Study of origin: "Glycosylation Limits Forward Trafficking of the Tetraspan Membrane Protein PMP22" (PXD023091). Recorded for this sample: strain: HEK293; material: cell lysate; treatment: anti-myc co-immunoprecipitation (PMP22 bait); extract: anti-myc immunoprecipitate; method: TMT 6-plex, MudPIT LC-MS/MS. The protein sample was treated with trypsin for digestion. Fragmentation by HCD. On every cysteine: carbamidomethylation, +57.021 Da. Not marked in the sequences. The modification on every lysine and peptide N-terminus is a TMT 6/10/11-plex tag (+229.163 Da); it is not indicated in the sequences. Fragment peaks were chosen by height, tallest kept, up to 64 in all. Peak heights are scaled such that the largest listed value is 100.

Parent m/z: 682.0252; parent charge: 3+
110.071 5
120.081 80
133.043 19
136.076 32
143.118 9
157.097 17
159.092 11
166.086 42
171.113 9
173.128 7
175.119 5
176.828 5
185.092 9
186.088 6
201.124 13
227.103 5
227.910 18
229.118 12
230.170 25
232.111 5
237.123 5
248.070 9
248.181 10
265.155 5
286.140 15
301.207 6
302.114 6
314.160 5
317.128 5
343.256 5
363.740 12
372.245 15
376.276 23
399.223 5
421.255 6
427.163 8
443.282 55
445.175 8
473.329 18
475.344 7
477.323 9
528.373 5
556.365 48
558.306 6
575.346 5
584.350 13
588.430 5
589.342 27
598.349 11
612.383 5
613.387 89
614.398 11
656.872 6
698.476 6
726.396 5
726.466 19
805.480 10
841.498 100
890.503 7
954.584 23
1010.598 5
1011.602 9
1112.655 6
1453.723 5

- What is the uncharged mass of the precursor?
  It comes to 2043.054 Da, via (m/z − 1.00728) × 3.

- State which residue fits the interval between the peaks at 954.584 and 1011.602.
  The gap equals 57.018 and corresponds to glycine (G), which has a residue mass of 57.021.

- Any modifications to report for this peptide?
  The answer is no.

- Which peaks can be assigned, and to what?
  Imm-F 120.081, Imm-C(cam) 133.043, Imm-Y 136.076, internal IG-28 143.118, internal VG 157.097, y1 166.086, internal IG 171.113, internal ID-28 201.124, internal ID 229.118, tag ion 230.170, internal SC 248.070, y2 265.155, internal GID 286.140, b1 301.207, internal CVG 317.128, b2 372.245, internal IGID 399.223, b3 443.282, a4 528.373, b4 556.365, b5 613.387, a6 698.476, b6 726.466, b7 841.498, b8 954.584, b9 1011.602, b10 1112.655

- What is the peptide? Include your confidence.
  AAAIGIDLGTTYSCVGVF
Assignment confidence: 0.99
Runners-up: none close

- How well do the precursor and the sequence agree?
  Theoretical m/z 682.0256; mass error -0.6 ppm.

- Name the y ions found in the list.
  y1 and y2.

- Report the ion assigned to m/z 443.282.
  The peak at m/z 443.282 comes from b3, that is, the first 3 residues (AAA), charge 1+.

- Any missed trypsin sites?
  None.